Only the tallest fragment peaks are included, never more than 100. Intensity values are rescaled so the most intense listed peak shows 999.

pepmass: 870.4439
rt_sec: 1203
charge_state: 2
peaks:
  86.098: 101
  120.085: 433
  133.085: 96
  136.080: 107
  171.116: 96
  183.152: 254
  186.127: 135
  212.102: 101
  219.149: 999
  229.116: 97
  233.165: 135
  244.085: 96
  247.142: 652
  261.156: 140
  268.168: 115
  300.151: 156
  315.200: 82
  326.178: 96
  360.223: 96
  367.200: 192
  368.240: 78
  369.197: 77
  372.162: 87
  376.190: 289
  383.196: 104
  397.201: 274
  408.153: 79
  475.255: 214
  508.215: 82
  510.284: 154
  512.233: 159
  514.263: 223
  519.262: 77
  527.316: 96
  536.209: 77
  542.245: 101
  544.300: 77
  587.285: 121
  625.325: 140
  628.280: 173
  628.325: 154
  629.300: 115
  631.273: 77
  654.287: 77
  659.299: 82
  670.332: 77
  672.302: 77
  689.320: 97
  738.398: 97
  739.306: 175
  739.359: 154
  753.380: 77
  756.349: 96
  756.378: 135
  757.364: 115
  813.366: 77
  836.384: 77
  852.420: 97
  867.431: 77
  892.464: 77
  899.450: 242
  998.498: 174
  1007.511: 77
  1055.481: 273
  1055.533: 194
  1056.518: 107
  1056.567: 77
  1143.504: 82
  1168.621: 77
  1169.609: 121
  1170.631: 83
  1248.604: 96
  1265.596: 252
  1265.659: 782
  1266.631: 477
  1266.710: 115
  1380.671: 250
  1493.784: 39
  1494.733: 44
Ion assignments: no ion series assigned
Best match: no peptide assigned

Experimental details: The peptides come from proteins digested with trypsin.